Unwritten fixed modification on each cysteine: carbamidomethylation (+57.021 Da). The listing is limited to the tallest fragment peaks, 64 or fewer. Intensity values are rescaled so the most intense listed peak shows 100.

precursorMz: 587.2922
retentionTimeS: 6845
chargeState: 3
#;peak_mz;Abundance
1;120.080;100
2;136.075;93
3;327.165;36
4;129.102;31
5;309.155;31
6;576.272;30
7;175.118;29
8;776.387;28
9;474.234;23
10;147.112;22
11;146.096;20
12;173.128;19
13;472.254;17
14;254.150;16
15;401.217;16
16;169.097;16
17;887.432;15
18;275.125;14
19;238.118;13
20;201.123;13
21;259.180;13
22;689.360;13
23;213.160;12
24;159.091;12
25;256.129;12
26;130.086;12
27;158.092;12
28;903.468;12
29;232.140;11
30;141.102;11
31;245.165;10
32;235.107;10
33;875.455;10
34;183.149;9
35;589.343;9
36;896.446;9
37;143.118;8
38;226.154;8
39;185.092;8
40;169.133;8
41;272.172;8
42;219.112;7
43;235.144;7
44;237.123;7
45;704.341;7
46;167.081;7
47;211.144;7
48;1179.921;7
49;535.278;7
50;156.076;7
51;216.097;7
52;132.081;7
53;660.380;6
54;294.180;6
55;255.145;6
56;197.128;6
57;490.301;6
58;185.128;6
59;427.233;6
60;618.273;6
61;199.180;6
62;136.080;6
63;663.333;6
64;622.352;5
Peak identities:
* 175.118 = y1 +R
* 232.140 = y2 +G
* 576.272 = y5 +SQE
* 689.360 = y6 +L
* 776.387 = y7 +S
* 875.455 = y8 +V
* 169.097 = b2 +(+26)-AA
* 256.129 = b3 +S
* 327.165 = b4 +A
* 474.234 = b5 +F
* 158.092 = y1-NH3
* 238.118 = b3-H2O
* 309.155 = b4-H2O
* 704.341 = b7-H2O
* 141.102 = a2
* 173.128 = int SL-CO
* 201.123 = int SL
* 216.097 = int SQ
* 219.112 = int AF
* 120.080 = imm F
* 136.075 = imm Y
Leading candidate: (+26)-AASAFFTYVSLSQEGR [0.90]
Modifications: an acetaldehyde adduct on the N-terminus | Calculated monoisotopic mass: 1758.8577 Da | Precursor mass error: -1.7 ppm | Backbone bonds with an ion: 10 of 15 | Organism: Homo sapiens

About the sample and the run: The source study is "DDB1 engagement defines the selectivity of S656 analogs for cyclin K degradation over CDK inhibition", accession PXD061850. The sample originates from Homo sapiens. The peptides come from proteins digested with trypsin. Data were collected with HCD fragmentation on Q Exactive HF.